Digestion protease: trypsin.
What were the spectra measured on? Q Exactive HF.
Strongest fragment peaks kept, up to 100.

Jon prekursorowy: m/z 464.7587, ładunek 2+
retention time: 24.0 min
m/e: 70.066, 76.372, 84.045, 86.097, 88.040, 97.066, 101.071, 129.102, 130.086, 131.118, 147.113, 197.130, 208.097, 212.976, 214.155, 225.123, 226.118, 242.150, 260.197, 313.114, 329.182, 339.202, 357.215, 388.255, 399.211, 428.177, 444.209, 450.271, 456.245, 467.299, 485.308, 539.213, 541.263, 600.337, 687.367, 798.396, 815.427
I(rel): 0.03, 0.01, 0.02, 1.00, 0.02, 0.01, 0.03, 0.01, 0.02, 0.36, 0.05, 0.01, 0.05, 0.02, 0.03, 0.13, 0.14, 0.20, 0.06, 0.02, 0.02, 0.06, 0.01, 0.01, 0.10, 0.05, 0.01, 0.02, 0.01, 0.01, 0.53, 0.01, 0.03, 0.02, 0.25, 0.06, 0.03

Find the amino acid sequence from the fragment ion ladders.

The precursor at m/z 464.7587 with charge 2+ has a neutral mass of 927.503 Da.

Series: y; read from: C-terminus; start: water plus a proton (19.018):
y1 147.113: +128.095 = K
y2 260.197: +113.084 = L/I
y3 388.255: +128.058 = Q
y4 485.308: +97.053 = P
y5 600.337: +115.029 = D
y6 687.367: +87.030 = S
y7 815.427: +128.060 = Q
From the end of the y ladder to the whole peptide (MH+): 113.08 = L/I

The b series is read from the N-terminus and starts from a proton (1.007):
b2 242.150: +241.143 = a gap, perhaps L/I + Q
b3 329.182: +87.032 = S
b4 444.209: +115.027 = D
b5 541.263: +97.054 = P
How far from the last b ion to MH+ minus water? 369.24 = a gap, left open

For the matched peptide, LQSDPQLK, the calculated mass is 927.503 Da. These steps cannot tell L from I.

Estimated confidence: 0.99
What each peak is:
147.113,y1
260.197,y2
388.255,y3
485.308,y4
600.337,y5
687.367,y6
815.427,y7
242.150,b2
329.182,b3
444.209,b4
541.263,b5
129.102,y1-H2O
130.086,y1-NH3
467.299,y4-H2O
798.396,y7-NH3
399.211,y7-H2O 2+
225.123,b2-NH3
214.155,a2
456.245,parent-NH3 2+
226.118,internal PQ
339.202,internal PQL
428.177,internal QSDP
70.066,imm(P)
84.045,imm(Q-NH3)
86.097,imm(L/I)
88.040,imm(D)
101.071,imm(Q)